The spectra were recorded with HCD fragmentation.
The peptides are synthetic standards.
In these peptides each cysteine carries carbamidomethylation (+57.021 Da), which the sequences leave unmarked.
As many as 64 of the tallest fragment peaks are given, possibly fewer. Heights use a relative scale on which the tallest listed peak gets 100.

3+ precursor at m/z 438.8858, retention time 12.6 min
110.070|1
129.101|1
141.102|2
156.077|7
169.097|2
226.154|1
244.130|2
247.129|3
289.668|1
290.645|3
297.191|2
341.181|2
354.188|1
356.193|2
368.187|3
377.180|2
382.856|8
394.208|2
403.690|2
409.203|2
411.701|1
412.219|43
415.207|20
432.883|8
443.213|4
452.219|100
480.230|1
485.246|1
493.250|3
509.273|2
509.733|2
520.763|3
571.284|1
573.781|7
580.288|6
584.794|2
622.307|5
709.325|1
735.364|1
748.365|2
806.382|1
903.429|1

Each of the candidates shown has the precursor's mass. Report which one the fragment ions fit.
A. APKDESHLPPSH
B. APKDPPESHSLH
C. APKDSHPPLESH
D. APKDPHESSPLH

The peptide is APKDPPESHSLH (B). Count the b and y ions that match: 10 for A, 22 for B, 10 for C and 13 for D.

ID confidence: very strong
Matched peaks: y8++ = 452.219 | b4 = 412.219 | y11+++ = 415.207 | prec-H2O+++ = 432.883 | y10+++ = 382.856 | y10++ = 573.781 | y1 = 156.077 | y5 = 580.288 | y11++ = 622.307 | y8-H2O++ = 443.213 | y4++ = 247.129 | y5++ = 290.645 | y4 = 493.250 | b7++ = 368.187 | b2 = 169.097 | a2 = 141.102 | y9++ = 509.733 | int(PKD) = 341.181 | y7++ = 403.690 | b3 = 297.191 | int(KD) = 244.130 | y3 = 356.193 | b5 = 509.273 | b4-H2O = 394.208 | y7 = 806.382 | int(PK) = 226.154 | y6 = 709.325 | b7 = 735.364 | b9++ = 480.230 | b11-H2O++ = 571.284 | immonium H = 110.070 | y8 = 903.429 | b8++ = 411.701